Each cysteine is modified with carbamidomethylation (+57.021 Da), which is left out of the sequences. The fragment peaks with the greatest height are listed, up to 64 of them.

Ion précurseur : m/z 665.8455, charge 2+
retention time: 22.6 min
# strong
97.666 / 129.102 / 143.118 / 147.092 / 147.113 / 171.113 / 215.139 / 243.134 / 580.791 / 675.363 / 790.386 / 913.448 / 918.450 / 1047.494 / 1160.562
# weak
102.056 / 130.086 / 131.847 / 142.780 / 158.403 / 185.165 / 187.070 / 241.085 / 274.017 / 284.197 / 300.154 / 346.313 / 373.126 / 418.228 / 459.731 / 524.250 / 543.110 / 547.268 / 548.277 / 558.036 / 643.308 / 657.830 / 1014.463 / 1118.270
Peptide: AVLEGAN[+0.9840]KEAAEK - 0.99
Modifications: deamidation on N7; Formula: C56H95N15O22; Calculated monoisotopic mass: 1329.6776 Da; Bonds covered: 8 of 12; Measured neutral mass: 1329.676 Da; Order taken from the database: A1-V2, G5-A6, A10-E12
Marked peaks:
147.113  y1 +K
418.228  y4 +AAE
547.268  y5 +E
675.363  y6 +K
790.386  y7 +N[+0.9840]
918.450  y9 +GA
459.731  y9(2+)
1047.494  y10 +E
524.250  y10(2+)
1160.562  y11 +L
580.791  y11(2+)
171.113  b2 +AV
284.197  b3 +L
913.448  b9
129.102  y1-H2O
130.086  y1-NH3
143.118  a2
187.070  EG internal
215.139  LE-CO internal
243.134  LE internal
300.154  LEG internal
102.056  immonium E

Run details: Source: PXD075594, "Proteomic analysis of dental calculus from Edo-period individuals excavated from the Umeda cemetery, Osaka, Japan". Sample details: organism: Homo sapiens; material: dental calculus (archaeological). Protein cleavage by trypsin. The measurements used Q Exactive Plus as the mass spectrometer and HCD for fragmentation.